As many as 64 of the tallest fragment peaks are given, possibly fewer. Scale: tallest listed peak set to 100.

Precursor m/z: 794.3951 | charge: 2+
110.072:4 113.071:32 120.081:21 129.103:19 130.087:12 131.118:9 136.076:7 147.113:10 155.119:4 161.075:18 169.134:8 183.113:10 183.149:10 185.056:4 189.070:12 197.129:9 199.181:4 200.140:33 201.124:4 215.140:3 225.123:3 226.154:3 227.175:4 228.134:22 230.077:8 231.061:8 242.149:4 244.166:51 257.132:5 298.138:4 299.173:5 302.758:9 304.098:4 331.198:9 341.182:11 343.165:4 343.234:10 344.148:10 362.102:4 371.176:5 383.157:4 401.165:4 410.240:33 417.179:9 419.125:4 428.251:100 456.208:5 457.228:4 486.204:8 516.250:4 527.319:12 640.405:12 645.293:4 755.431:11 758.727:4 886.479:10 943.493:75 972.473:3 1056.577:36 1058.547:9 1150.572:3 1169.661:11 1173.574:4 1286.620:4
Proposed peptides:
* GMN(deam)DLLGMDLVPSPK (prob. 99%)
PTMs: deamidation on N3; Precursor error: +4.6 ppm; Protein: Cytochrome c oxidase subunit 5A, mitochondrial (COX5A, Q94514); Location: 61-75; Species: Drosophila melanogaster; Measured neutral mass: 1586.776 Da; Stretches of unproven order: G1-M2
Assignments:
| m/z | ion |
|---|---|
| 428.25 | y4 |
| 943.49 | y9 |
| 244.17 | y2 |
| 1056.58 | y10 |
| 410.24 | y4-H2O |
| 129.10 | y1-H2O |
| 161.08 | a2 |
| 189.07 | b2 |
| 130.09 | y1-NH3 |
| 640.41 | y6 |
| 527.32 | y5 |
| 1169.66 | y11 |
| 755.43 | y7 |
| 147.11 | y1 |
| 344.15 | internal N(deam)DL |
| 886.48 | y8 |
| 417.18 | internal LGMD |
| 197.13 | internal VP |
| 331.20 | y3 |
| 231.06 | internal N(deam)D |
| 169.13 | internal VP-CO |
| 227.18 | internal LL |
| 304.10 | b3 |
| 199.18 | internal LL-CO |
| 362.10 | internal MN(deam)D |
| 457.23 | internal N(deam)DLL |
| 645.29 | b6 |
| 419.13 | b4 |
| 226.15 | y2-H2O |

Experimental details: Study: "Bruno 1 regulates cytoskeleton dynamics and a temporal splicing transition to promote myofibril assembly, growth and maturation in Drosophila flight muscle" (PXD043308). Sample from Drosophila melanogaster. The sample: material: flight muscle. The protein sample was treated with trypsin for digestion. Fragmentation: HCD; instrument: Q Exactive HF.